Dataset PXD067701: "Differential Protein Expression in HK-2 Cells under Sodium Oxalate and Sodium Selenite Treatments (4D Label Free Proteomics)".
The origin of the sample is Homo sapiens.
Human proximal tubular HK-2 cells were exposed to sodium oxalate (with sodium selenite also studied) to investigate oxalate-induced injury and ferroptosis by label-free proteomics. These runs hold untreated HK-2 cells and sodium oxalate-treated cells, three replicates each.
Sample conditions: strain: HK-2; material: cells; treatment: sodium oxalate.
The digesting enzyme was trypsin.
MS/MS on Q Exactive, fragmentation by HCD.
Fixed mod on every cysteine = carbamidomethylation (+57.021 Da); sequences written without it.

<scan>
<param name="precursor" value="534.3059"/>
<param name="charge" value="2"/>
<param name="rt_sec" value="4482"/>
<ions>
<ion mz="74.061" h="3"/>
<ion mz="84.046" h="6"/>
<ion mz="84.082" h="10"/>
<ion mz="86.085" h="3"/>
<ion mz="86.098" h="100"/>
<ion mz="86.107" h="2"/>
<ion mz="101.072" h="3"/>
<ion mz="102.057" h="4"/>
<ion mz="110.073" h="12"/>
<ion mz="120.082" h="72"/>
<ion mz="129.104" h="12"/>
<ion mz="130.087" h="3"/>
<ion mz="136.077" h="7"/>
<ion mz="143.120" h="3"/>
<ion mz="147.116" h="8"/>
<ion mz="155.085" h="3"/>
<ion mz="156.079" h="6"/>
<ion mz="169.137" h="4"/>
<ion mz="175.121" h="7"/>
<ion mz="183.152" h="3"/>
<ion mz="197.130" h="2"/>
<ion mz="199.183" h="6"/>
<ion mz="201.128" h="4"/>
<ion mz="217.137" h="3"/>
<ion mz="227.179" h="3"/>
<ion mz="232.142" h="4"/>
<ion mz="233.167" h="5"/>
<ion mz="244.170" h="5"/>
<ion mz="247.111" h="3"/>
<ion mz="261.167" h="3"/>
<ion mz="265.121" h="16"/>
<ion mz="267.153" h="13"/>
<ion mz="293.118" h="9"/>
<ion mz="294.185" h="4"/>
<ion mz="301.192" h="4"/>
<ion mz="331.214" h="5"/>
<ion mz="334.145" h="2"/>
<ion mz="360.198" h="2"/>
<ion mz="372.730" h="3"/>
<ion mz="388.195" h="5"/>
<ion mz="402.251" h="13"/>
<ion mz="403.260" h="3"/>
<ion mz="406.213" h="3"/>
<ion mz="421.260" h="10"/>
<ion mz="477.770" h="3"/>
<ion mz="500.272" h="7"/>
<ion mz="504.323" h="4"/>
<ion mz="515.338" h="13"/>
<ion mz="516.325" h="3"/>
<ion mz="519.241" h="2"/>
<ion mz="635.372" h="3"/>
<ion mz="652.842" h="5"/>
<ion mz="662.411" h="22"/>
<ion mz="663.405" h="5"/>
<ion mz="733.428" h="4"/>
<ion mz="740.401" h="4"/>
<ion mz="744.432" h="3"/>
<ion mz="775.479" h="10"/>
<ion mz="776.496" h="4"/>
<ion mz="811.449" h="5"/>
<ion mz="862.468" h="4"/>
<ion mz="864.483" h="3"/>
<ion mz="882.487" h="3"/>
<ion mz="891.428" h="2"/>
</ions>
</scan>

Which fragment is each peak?
175.121 y1+ +R | 232.142 y2+ +G | 331.214 y3+ +V | 402.251 y4+ +A | 515.338 y5+ +L | 662.411 y6+ +F | 293.118 b2+ +EY | 388.195 b3-H2O+ | 102.057 a1+ | 265.121 a2+ | 84.046 imm. E-H2O | 86.098 imm. L/I | 120.082 imm. F | 136.077 imm. Y

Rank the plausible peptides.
{"EYIFLAVGR": "high, 99%"}

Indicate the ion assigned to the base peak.
Ion imm. L/I is the peak at m/z 86.098: the immonium ion of leucine or isoleucine.

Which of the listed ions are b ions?
b2.

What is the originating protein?
ATP-dependent RNA helicase DDX3X (DDX3X, O00571), residues 399 to 407 (shared; other genes: 1).

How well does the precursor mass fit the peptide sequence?
Calculated m/z: 534.2978; error: +15.1 ppm.